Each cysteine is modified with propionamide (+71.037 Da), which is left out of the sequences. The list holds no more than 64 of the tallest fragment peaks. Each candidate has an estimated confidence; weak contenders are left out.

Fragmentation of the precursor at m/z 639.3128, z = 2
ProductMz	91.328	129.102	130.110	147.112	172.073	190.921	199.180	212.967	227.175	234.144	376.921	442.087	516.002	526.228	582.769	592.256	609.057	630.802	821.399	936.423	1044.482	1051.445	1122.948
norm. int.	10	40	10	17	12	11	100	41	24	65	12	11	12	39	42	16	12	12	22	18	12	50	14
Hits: {"LLDDTKDQDSK": "99%"}
Mods: none
Chemical formula: C52H88N14O23
Theoretical neutral mass: 1276.6147 Da
Precursor mass error: -2.8 ppm
Matched intensity: 76%
Cleavages seen: 7 of 10
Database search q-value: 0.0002
Source protein: Glutaredoxin-related protein 5, mitochondrial (GLRX5, A6QLZ6)
Species: Bos taurus
Precursor neutral mass: 1276.611 Da
Order not shown by the fragments: T5-K6, D7-D9
Peak labels: a2 199.180, y2 234.144, y9 1051.445, y10++ 582.769, y1-H2O 129.102, y9++ 526.228, b2 227.175, y7 821.399, y8 936.423, y1 147.112, y5 592.256, prec-NH3++ 630.802, b9 1044.482

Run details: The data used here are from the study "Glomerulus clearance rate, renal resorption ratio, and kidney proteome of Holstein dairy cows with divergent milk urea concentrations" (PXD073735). Source species: Bos taurus. The sample: strain: German Holstein; material: kidney cortex and medulla; medium: total mixed ration, 15% crude protein. The protein sample was treated with trypsin for digestion. Tandem mass spectra were obtained on Q Exactive HF.